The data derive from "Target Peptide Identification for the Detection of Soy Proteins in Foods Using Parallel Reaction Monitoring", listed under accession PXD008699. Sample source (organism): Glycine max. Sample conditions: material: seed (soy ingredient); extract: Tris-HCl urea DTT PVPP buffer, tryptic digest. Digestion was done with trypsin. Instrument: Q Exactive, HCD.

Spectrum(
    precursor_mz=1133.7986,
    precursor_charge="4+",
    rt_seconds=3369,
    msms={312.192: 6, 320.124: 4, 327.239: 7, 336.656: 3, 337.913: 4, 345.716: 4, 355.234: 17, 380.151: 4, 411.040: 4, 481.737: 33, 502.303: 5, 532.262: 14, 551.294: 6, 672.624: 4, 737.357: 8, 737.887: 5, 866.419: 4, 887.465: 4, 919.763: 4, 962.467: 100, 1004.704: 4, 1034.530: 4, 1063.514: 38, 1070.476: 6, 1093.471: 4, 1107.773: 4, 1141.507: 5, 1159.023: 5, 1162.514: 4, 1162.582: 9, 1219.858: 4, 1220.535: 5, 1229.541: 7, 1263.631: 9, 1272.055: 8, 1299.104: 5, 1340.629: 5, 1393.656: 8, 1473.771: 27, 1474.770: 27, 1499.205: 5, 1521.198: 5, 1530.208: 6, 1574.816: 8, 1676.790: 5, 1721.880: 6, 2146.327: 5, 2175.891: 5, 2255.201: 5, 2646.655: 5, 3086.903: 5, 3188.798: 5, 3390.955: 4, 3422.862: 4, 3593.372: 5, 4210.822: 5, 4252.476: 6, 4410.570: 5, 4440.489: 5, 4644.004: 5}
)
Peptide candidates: {"GALIFGDAPNNM(+15.99)QQFHNQDIFHDLAFTPLTVTPQGEYNVR": 0.90}
Theoretical neutral mass: 4531.1655 Da
Precursor error: -0.1 ppm
Share of listed intensity explained: 64%
Taxon: Glycine max
Order not fixed by the main ion series: G1-I4, G6-A25, P28-L29, P33-Q34, G35-E36, Y37-R40
Fragment matches:
312.192,internal TPL
320.124,internal FGD
327.239,a4+
355.234,b4+
481.737,y8++
502.303,b5+
532.262,y9++
551.294,y4+
737.357,y6+
962.467,y8+
1063.514,y9+
1162.582,y10+
1263.631,y11+
1473.771,y13+
1474.770,y13+ iso1
1521.198,b27-H2O++
1530.208,b27++
1574.816,y14+
1676.790,b30-H2O++
1721.880,y15+